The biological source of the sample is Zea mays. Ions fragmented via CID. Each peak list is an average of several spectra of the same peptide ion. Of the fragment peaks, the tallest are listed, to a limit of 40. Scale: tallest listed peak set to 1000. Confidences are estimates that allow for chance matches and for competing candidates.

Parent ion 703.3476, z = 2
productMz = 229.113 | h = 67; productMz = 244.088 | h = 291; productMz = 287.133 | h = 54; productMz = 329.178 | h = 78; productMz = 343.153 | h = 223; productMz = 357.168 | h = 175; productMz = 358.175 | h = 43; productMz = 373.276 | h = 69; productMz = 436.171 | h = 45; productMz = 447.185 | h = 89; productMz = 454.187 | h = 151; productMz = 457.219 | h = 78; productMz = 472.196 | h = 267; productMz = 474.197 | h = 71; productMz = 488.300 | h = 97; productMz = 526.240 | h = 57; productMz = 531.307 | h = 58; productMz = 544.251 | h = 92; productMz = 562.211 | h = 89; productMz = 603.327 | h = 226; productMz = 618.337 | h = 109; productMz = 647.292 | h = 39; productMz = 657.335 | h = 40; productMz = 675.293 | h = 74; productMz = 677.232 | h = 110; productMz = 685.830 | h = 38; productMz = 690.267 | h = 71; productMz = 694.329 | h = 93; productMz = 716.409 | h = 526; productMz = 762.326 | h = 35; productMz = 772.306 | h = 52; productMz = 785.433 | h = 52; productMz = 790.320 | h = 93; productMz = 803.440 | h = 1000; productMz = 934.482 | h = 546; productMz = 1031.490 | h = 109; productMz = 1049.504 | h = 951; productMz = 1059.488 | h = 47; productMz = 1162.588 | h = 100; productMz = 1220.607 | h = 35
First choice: (ac)-SGGLDMSLDDLIK - firm
Molecular formula: C59H100N14O23S
Theoretical neutral mass: 1404.6806 Da
Bonds covered: 8 of 12
Fragment assignments:
m/z 229.11: int. LD
m/z 244.09: b3
m/z 343.15: int. GGLD
m/z 373.28: y3
m/z 447.19: int. LDMS
m/z 454.19: b5-H2O
m/z 457.22: int. LDDL
m/z 472.20: b5
m/z 488.30: y4
m/z 603.33: y5
m/z 690.27: b7
m/z 694.33: prec-H2O^2
m/z 716.41: y6
m/z 785.43: y7-H2O
m/z 803.44: y7
m/z 934.48: y8
m/z 1031.49: y9-H2O
m/z 1049.50: y9
m/z 1162.59: y10